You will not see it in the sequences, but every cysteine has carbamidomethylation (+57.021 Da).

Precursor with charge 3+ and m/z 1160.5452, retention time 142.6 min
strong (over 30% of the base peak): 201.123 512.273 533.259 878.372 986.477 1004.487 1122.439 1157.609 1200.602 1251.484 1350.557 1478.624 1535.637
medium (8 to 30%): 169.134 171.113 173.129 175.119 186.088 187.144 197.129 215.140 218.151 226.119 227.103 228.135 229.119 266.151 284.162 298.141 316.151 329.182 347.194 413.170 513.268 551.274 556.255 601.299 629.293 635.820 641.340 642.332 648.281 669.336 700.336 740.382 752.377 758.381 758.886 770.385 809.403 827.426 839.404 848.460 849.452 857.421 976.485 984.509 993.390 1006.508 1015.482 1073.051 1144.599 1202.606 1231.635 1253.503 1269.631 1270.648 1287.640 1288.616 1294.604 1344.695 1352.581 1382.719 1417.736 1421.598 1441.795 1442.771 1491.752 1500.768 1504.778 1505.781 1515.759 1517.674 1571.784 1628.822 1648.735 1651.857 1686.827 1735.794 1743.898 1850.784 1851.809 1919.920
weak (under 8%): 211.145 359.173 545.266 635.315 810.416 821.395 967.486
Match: FGVHDITSFPVSIDIDSLSGGVDEVAETEGEEE
Est. probability: 0.90
Modified residues: none | Elemental formula: C150H227N35O60 | Mass error: +10.1 ppm | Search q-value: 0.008 | Observed mass: 3478.614 Da | Order taken from the database: F1-D5, I13-D14, D16-E33
What each peak is: internal PVS-H2O (266.151), internal PVS (284.162), internal SID-H2O (298.141), internal SID (316.151), internal PVSID (512.273), b10²⁺ (551.274), b5 (556.255), b12-H2O²⁺ (635.315), a6 (641.340), b6 (669.336), b7-H2O (752.377), b14²⁺ (758.381), b14²⁺ iso1 (758.886), b7 (770.385), b8-H2O (839.404), b8 (857.421), b9-H2O (986.477), b9 (1004.487), b11 (1200.602), b12-H2O (1269.631), b12 (1287.640), b13-H2O (1382.719), b14 (1515.759), b15 (1628.822)

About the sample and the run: Protease: trypsin. The experiment used Q Exactive as its mass spectrometer.